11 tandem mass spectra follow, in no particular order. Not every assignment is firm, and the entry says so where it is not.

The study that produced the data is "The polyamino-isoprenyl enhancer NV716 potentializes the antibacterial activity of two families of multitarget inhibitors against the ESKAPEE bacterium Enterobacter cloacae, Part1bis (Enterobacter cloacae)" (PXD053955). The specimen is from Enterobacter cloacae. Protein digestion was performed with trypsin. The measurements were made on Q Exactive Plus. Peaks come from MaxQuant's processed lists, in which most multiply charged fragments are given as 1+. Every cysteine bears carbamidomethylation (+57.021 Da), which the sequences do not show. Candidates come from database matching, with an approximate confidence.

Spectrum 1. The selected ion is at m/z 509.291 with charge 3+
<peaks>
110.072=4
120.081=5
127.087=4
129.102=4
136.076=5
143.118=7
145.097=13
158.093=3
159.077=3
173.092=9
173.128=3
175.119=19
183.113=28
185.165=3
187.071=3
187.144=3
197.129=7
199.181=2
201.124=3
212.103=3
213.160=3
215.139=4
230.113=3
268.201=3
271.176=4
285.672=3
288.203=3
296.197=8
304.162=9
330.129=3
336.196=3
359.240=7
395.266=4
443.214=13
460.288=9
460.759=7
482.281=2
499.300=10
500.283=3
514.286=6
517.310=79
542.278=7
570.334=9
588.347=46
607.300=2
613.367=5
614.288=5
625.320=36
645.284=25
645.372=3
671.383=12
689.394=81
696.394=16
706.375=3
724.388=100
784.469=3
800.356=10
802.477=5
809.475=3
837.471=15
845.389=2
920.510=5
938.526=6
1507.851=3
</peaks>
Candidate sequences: no confident match

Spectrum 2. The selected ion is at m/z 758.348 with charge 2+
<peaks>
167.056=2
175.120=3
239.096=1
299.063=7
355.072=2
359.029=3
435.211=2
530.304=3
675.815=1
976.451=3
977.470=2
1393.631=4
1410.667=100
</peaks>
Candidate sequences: no reliable match

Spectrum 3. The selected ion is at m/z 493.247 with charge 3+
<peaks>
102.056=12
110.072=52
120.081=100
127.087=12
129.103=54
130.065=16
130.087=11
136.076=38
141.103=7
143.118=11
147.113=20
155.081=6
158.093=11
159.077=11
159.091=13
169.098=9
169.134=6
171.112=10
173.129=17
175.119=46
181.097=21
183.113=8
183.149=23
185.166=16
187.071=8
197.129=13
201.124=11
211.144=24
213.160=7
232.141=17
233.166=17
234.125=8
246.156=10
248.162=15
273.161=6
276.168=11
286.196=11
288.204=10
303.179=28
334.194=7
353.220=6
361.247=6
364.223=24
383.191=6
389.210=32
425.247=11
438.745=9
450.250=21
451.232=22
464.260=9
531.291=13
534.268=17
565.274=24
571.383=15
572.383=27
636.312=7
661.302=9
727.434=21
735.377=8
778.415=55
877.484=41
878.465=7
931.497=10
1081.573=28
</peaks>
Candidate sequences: unassigned

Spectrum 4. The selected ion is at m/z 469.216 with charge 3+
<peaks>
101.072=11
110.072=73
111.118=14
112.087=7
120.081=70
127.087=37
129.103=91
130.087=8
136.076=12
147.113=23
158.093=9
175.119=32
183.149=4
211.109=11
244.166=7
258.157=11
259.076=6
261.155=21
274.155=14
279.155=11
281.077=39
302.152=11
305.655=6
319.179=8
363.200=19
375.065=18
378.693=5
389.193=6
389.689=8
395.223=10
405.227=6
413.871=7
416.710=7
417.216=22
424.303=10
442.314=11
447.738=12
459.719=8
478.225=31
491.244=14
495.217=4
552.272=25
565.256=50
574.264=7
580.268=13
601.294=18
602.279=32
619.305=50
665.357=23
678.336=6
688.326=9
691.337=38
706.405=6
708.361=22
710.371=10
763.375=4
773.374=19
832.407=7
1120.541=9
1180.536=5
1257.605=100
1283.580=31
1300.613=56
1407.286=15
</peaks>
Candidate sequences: none found

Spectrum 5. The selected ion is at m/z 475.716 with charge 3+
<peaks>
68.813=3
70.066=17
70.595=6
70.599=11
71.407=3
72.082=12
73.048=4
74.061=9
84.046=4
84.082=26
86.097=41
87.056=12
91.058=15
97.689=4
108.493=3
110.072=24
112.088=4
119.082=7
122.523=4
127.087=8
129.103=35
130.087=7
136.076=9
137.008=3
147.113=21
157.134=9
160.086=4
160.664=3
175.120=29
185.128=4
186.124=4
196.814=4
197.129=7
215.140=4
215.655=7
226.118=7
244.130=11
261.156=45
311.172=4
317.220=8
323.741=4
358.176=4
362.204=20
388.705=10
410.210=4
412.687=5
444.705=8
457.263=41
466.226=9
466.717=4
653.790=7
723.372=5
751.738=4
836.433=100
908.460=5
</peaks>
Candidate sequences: unassigned

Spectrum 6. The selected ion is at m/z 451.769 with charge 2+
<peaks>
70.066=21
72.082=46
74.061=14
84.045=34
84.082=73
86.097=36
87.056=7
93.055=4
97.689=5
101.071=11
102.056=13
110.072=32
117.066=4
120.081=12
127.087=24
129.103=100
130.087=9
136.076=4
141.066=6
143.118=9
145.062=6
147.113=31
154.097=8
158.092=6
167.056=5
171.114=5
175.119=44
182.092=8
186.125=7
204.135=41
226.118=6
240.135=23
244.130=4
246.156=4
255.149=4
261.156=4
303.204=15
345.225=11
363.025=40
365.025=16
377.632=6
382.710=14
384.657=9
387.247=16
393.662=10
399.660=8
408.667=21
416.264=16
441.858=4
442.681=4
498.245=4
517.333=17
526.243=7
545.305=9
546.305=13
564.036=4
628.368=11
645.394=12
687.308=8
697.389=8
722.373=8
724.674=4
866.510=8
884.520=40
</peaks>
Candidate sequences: no peptide assigned

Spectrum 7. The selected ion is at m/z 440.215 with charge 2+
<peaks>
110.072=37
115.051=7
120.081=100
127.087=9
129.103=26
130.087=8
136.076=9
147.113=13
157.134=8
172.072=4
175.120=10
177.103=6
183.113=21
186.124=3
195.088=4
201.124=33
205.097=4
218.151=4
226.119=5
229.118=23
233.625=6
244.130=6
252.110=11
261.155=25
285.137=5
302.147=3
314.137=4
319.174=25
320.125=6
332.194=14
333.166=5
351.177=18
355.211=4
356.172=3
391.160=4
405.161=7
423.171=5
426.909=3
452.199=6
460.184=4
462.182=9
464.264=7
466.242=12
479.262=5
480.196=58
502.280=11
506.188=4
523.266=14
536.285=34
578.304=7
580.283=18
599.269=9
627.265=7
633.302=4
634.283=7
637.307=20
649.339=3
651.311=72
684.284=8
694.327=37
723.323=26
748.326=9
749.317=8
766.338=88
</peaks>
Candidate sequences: no peptide assigned

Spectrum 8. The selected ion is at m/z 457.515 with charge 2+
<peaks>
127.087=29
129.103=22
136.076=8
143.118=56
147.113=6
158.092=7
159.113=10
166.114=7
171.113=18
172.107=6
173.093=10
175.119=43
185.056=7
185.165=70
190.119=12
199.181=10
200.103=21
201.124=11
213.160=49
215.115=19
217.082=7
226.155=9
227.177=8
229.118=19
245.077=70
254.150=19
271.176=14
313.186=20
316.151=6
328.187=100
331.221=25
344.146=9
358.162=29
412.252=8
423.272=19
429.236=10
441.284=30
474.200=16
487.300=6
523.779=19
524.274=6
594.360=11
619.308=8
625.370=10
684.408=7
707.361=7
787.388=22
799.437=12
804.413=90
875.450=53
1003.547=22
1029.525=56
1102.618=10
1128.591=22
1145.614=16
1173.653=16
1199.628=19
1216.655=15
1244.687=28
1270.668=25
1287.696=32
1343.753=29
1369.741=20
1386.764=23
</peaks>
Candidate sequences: no reliable match

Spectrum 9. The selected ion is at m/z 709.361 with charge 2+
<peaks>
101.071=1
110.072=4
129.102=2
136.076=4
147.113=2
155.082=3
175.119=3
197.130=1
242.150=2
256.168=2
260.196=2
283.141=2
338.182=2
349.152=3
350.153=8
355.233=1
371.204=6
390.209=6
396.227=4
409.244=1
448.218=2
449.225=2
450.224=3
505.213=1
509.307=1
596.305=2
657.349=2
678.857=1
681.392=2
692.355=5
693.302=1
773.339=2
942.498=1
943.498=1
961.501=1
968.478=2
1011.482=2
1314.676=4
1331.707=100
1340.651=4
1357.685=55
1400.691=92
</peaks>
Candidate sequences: unknown

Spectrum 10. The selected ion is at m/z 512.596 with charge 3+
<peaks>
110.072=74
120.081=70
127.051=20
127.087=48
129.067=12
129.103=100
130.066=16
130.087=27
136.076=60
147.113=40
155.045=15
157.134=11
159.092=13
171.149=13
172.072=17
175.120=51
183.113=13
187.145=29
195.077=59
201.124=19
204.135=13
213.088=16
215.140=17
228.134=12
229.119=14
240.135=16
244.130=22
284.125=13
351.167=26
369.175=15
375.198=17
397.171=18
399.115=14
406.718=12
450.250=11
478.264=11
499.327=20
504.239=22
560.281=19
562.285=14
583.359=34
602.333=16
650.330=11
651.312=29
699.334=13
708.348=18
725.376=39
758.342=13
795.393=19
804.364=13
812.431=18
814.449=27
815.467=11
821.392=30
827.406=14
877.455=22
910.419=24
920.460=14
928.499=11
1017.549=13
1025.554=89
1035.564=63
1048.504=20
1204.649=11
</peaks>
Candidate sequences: unassigned

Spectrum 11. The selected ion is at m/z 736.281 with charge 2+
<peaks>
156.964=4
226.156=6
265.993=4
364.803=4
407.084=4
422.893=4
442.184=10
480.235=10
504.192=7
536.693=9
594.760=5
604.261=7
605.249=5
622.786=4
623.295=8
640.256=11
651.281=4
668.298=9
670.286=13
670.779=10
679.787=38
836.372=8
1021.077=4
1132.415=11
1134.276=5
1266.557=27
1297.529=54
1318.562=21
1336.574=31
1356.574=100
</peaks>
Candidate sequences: unidentified